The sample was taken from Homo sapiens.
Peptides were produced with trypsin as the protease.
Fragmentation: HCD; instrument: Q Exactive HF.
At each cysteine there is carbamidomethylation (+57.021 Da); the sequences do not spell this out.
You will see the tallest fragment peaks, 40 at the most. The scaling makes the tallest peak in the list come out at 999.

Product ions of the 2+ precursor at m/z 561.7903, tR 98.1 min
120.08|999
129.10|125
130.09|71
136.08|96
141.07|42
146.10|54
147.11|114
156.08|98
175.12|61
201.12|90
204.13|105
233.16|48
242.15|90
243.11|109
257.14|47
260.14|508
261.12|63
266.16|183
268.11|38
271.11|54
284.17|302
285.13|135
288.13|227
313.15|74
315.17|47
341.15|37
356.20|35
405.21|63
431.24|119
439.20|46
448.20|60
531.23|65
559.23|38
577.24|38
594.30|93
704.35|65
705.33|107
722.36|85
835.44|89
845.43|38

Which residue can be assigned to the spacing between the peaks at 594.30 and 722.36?
The observed gap, 128.06, agrees with the residue mass of glutamine (Q), 128.06.

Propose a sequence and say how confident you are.
[Delta:H(2)C(2)]-NFIQYFHK
Confidence: 85%

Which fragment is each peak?
imm. F at 120.08, y1-H2O at 129.10, y1-NH3 at 130.09, imm. Y at 136.08, b1 at 141.07, y1 at 147.11, internal IQ at 242.15, internal FH-CO at 257.14, a2 at 260.14, y2-H2O at 266.16, b2-NH3 at 271.11, y2 at 284.17, internal FH at 285.13, b2 at 288.13, internal IQY at 405.21, y3 at 431.24, internal QYF at 439.20, internal YFH at 448.20, y4 at 594.30, y5-NH3 at 705.33, y5 at 722.36, y6 at 835.44